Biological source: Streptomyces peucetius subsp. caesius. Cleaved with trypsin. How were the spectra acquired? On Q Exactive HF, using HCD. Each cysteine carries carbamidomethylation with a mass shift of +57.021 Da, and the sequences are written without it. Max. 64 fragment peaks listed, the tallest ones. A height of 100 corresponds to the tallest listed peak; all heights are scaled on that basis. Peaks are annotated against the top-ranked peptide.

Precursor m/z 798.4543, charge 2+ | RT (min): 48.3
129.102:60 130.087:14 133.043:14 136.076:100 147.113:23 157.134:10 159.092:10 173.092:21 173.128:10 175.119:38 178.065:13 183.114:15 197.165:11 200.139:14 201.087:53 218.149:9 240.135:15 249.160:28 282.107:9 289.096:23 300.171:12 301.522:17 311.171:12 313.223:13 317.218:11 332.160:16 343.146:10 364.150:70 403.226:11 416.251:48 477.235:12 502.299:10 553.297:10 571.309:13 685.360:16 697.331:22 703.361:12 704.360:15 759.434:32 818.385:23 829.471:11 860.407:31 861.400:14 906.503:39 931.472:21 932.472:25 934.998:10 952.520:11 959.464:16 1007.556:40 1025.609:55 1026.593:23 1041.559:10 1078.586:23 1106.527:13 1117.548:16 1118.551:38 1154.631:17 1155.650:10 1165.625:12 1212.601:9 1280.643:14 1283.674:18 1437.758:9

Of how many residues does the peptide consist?
Number of residues: 15.

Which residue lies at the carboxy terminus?
It is lysine (K).

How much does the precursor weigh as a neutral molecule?
Subtract 1.00728 from the m/z and multiply the result by 2: 1594.894 Da.

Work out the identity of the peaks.
y1 +K (147.11), y3 +AV (317.22), y8 (829.47), y10 +PV (1025.61), y11 +E (1154.63), y12 +E (1283.67), b2 +KA (200.14), b3 +I (313.22), b5 +EE (571.31), b9 (952.52), y1-H2O (129.10), y1-NH3 (130.09), b2-NH3 (183.11), b5-H2O (553.30)

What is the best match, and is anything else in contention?
KAIEEPVNAIVDAVK
Probability correct: 0.99
Competing matches: none found
Apparently also in the isolation window: AEYIWIDGTEPTAK (2+), giving b2 (201.09), y2 (218.15), b3 (364.15), y4 (416.25), b4 (477.24), y7 (703.36), y8 (818.39), y9 (931.47), y10 (1117.55)